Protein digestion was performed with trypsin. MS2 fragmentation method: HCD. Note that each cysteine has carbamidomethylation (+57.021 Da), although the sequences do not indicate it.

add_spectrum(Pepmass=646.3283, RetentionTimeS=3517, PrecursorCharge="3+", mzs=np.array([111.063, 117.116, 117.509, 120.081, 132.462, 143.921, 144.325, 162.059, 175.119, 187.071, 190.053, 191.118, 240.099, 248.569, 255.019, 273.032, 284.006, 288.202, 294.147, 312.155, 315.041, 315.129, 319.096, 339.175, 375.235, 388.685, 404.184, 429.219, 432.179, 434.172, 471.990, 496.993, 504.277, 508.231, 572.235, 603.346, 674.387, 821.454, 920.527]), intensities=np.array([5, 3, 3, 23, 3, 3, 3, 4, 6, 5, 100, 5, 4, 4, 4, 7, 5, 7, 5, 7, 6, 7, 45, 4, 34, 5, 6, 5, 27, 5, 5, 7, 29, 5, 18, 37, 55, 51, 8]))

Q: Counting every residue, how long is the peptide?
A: Residues: 17.

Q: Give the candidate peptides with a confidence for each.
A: [Acetyl]-M[Oxidation]ELSAIGEQVFAVESIR (high, 99%)

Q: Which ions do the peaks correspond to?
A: 120.08: immonium F | 162.06: a1 | 175.12: y1 | 187.07: int(GE) | 190.05: b1 | 288.20: y2 | 315.13: int(GEQ) | 319.10: b2 | 375.24: y3 | 404.18: a3 | 432.18: b3 | 504.28: y4 | 572.24: b5-H2O | 603.35: y5 | 674.39: y6 | 821.45: y7 | 920.53: y8

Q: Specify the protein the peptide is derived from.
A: Chromobox protein homolog 7 (CBX7, O95931), residues 1 to 17.